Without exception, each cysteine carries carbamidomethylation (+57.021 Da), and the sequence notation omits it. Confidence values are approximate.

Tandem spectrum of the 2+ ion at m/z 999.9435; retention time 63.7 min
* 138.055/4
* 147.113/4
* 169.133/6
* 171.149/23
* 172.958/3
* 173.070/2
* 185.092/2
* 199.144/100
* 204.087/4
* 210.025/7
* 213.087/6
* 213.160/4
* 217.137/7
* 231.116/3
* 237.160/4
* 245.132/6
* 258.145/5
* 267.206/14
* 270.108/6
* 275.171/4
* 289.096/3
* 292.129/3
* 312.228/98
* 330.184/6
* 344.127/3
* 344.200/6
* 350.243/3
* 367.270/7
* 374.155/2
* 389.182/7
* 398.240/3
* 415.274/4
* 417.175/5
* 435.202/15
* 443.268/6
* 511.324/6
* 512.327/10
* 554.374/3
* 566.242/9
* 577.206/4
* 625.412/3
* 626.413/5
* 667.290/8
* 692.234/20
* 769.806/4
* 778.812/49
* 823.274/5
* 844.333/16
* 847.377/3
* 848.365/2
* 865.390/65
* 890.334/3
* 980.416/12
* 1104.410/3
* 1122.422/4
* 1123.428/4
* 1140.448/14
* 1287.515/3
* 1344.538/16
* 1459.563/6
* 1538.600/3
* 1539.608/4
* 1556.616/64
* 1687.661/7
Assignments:
y1: 147.113
y2: 275.171
y3: 435.202
y4: 566.242
y5: 667.290
y7: 865.390
y8: 980.416
y9: 1140.448
y10: 1287.515
y11: 1344.538
y12: 1459.563
y13: 1556.616
y13^2: 778.812
y14: 1687.661
y14^2: 844.333
b2: 199.144
b3: 312.228
b4: 443.268
y2-NH3: 258.145
y7-H2O: 847.377
y7-NH3: 848.365
y9-NH3: 1123.428
y13-H2O: 1538.600
y13-H2O^2: 769.806
a2: 171.149
a4: 415.274
PD-CO internal: 185.092
PD internal: 213.087
VI internal: 213.160
IM-CO internal: 217.137
IM internal: 245.132
PDG internal: 270.108
CQ internal: 289.096
MPD internal: 344.127
VIM internal: 344.200
PDGF internal: 417.175
PDGFC internal: 577.206
PDGFCD internal: 692.234
y13-H2O M+1: 1539.608
Sequence: VVIMPDGFCDPTTMCQK (0.99)
Molecular formula: C84H135N21O27S4
Explained intensity: 84%
Bonds covered: 14 of 16
Taxon: Porites lobata
Peptide ends: one end was not made by the enzyme

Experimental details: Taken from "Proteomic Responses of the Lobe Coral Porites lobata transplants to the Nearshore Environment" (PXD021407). The sample comes from Porites lobata. The sample: material: coral fragment; extract: host S9 post-mitochondrial protein fraction, tryptic digest. Digestion of the proteins employed trypsin. Precursors were fragmented using HCD; instrument: Q Exactive.